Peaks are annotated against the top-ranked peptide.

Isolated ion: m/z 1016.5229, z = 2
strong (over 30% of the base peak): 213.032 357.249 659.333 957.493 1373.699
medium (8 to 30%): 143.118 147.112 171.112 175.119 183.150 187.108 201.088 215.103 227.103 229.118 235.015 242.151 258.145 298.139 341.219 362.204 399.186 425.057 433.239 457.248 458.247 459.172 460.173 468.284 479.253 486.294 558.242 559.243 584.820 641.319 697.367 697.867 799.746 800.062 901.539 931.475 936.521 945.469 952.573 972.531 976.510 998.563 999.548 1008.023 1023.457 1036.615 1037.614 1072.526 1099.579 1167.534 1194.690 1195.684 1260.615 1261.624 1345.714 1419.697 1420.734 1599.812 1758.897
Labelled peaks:
* 147.11 = y1 +K
* 362.20 = y3 +SQ
* 433.24 = y4 +A
* 659.33 = y6 +PE
* 976.51 = y9 +GFL
* 1419.70 = y13
* 931.48 = y17 2+
* 171.11 = b2 +AV
* 242.15 = b3 +A
* 1260.62 = b12
* 1373.70 = b13 +L
* 1599.81 = b15 +PE
* 258.15 = y2-NH3
* 641.32 = y6-H2O
* 143.12 = a2
* 1345.71 = a13
* 298.14 = internal-PEA
* 1261.62 = b12 13C
Proposed peptide: AVAEELSAERGFLPEASQK - 99%
Precursor mass error: +1.9 ppm
Cleavages seen: 9 of 18
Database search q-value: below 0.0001
Protein: Betaine--homocysteine S-methyltransferase 1 (bhmt, Q32LQ4)
Location: 304-322
Precursor neutral mass: 2031.031 Da

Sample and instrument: Origin (species): Danio rerio. For digestion, trypsin was used. Acquisition instrument: Q Exactive.